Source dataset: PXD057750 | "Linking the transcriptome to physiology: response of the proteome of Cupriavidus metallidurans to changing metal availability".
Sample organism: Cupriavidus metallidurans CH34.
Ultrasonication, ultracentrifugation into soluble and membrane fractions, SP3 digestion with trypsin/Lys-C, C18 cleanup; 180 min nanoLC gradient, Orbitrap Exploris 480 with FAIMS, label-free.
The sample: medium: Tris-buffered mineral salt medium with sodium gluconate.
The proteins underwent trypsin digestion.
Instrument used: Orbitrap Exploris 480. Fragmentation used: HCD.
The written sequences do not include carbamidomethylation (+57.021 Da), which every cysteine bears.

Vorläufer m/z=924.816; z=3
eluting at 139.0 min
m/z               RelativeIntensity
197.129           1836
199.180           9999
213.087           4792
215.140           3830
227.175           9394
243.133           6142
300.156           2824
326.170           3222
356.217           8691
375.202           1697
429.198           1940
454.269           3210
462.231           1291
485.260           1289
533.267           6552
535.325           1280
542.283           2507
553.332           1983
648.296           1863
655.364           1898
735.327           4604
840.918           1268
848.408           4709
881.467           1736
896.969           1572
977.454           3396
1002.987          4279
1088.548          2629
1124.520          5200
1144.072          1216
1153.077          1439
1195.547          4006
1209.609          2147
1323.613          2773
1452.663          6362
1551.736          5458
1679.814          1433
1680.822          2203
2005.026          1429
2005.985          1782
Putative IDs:
  ILEIEGLPDLKVEQAFELSDASAER 99%
Calculated mass: 2771.4229 Da
Intensity explained: 87%
Backbone bonds with an ion: 18 of 24
From protein: Aconitate hydratase B (acnB, Q1LCH1)
Species: Cupriavidus metallidurans
Residues whose order the peaks leave open: I4-G6, P8-D9, A23-R25
Peak annotations:
y3+ 375.202
y4+ 462.231
y5+ 533.267
y6+ 648.296
y7+ 735.327
y8+ 848.408
y9+ 977.454
y10+ 1124.520
y11+ 1195.547
y12+ 1323.613
y13+ 1452.663
y14+ 1551.736
y15+ 1679.814
y16++ 896.969
y18++ 1002.987
b2+ 227.175
b3+ 356.217
b6+ 655.364
y21-NH3++ 1144.072
a2+ 199.180
internal PD 213.087
internal LE-CO 215.140
internal LE 243.133
internal IEG 300.156
internal LPD 326.170
internal EIEG 429.198
internal PDLK 454.269
internal LEIE 485.260
internal PDLKV 553.332
y15+ iso1 1680.822